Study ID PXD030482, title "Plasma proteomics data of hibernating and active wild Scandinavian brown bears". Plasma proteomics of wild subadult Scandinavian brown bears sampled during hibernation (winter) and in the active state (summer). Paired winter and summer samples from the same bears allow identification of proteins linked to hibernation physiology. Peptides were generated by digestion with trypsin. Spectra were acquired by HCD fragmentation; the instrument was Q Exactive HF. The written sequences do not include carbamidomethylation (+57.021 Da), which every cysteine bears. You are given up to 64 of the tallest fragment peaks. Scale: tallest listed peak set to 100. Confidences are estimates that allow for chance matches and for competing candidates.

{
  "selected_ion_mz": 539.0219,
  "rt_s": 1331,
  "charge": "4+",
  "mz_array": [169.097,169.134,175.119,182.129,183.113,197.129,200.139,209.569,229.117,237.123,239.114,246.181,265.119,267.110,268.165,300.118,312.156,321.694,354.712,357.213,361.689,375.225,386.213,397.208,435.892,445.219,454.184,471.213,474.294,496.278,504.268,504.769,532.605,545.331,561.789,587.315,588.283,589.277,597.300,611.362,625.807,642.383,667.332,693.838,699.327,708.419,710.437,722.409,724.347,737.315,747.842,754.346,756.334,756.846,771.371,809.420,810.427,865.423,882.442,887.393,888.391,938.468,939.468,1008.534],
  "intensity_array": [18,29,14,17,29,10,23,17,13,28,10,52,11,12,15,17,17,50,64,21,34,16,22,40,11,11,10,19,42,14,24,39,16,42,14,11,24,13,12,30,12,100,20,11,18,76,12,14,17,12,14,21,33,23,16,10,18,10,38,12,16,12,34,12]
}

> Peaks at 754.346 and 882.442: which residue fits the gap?
Measured gap 128.096 versus residue mass 128.095: a match to lysine (K).

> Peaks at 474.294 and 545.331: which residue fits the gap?
Gap 71.037: alanine (A), residue mass 71.037.

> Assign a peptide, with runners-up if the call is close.
#1 CPGRPWKPVN[+0.9840]GM[+15.9949]NPAVEVK (prob. 95%)

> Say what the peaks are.
246.181  y2
268.165  internal PAV
312.156  internal PVN[+0.9840]
321.694  y6^2+
357.213  y3-18
375.225  y3
397.208  internal PAVE
454.184  b4-17
471.213  b4
474.294  y4
496.278  internal PAVEV
545.331  y5
597.300  b10^2+
625.807  b11^2+
642.383  y6
699.327  b12^2+
722.409  internal PGRPWK
737.315  b6-17
747.842  b13-17^2+
754.346  b6
865.423  b7-17
882.442  b7